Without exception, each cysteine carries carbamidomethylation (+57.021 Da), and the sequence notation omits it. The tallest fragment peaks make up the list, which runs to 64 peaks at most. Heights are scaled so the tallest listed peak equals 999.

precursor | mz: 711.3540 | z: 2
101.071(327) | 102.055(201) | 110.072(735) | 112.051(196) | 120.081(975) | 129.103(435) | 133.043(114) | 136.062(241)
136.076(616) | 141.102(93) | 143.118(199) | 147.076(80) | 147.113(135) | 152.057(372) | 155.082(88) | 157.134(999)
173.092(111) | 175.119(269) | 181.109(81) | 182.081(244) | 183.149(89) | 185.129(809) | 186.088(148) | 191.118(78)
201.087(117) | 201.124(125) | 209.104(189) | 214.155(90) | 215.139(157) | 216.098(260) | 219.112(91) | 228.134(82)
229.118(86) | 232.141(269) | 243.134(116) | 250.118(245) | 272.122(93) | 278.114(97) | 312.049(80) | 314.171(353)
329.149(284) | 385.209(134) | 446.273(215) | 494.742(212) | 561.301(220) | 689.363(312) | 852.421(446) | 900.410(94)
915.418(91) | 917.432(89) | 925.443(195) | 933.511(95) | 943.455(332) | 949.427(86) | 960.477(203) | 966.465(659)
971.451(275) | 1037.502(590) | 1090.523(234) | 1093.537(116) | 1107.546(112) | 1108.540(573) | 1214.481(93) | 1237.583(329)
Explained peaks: 175.119: y1 | 232.141: y2 | 446.273: y4 | 561.301: y5 | 689.363: y6 | 852.421: y7 | 966.465: y8 | 1037.502: y9 | 1108.540: y10 | 1237.583: y11 | 185.129: b2 | 314.171: b3 | 385.209: b4 | 1090.523: y10-H2O | 157.134: a2 | 173.092: int. EA-CO | 186.088: int. AN | 201.087: int. EA | 215.139: int. TI | 243.134: int. LE | 250.118: int. NY-CO | 278.114: int. NY | 101.071: immonium Q | 102.055: immonium E | 136.076: immonium Y
Match: ALEAANYQDTIGR - 0.99
Modified residues: none; Molecular formula: C60H96N18O22; Calculated monoisotopic mass: 1420.6947 Da; Cleavages seen: 10 of 12; Organism: Mus musculus; Peptide ends: one end was not made by the enzyme; Order not fixed by the main ion series: A1-L2, T10-I11

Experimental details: The sample is from Mus musculus. Recorded for this sample: strain: NOD; material: pancreatic islets. The protease here was trypsin. For these measurements the instrument was timsTOF. Processing: isotope clusters collapsed and converted to charge 1; other peaks left as measured.